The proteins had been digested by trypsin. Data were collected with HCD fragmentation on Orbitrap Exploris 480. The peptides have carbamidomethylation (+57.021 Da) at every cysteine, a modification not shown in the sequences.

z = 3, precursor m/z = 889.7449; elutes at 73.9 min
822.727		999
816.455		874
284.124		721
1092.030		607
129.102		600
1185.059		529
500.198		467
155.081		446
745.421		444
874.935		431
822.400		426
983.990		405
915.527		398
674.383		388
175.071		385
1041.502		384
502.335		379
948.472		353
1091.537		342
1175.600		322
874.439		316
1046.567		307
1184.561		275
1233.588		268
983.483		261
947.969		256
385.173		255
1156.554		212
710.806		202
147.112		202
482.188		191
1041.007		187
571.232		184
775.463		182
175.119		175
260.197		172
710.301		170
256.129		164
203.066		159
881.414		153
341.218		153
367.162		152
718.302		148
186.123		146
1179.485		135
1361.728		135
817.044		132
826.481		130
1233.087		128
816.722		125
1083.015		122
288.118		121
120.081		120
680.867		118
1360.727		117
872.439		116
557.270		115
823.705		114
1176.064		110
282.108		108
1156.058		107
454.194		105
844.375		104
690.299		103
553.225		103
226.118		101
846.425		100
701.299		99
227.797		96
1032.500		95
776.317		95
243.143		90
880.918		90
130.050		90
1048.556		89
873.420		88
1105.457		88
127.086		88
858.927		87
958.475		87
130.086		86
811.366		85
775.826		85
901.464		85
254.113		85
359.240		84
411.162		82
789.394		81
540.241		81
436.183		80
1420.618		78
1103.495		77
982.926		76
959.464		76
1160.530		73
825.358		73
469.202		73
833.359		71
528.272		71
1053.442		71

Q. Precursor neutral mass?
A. The calculation (m/z − 1.00728) × 3 returns 2666.213 Da.

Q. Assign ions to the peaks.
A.
- 147.11: y1 +K
- 260.20: y2 +I
- 502.34: y4 +NK
- 674.38: y6 +GD
- 745.42: y7 +A
- 816.46: y8 +A
- 915.53: y9 +V
- 1046.57: y10 +M
- 1175.60: y11 +E
- 1360.73: y13 +GK
- 680.87: y13²⁺
- 874.44: y17²⁺
- 947.97: y18²⁺ +F
- 983.48: y19²⁺ +A
- 1041.01: y20²⁺ +D
- 1091.54: y21²⁺ +T
- 1156.06: y22²⁺ +E
- 1184.56: y23²⁺ +G
- 1233.09: y24²⁺ +P
- 203.07: b2 +DS
- 129.10: y1-H2O
- 130.09: y1-NH3
- 1032.50: y20-NH3²⁺
- 1083.02: y21-NH3²⁺
- 282.11: b3-H2O
- 175.07: a2
- 284.12: internal PGE
- 288.12: internal GET
- 385.17: internal PGET
- 500.20: internal PGETD
- 571.23: internal PGETDA
- 120.08: F immonium
- 874.94: y17²⁺ iso1
- 948.47: y18²⁺ iso1
- 983.99: y19²⁺ iso1
- 1041.50: y20²⁺ iso1
- 1092.03: y21²⁺ iso1
- 1156.55: y22²⁺ iso1
- 1185.06: y23²⁺ iso1
- 1233.59: y24²⁺ iso1
- 1361.73: y13 iso1

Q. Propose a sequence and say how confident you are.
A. DSPGETDAFGNSEGKEMVAAGDNKIK
How sure: 99%
Could also be: none close

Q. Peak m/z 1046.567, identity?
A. m/z 1046.567 is labelled y10, which refers to the last 10 residues (MVAAGDNKIK), charge 1+.

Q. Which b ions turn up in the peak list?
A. b2.

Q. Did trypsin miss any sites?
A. Missed cleavages: 2; C-terminal to K15 and K24.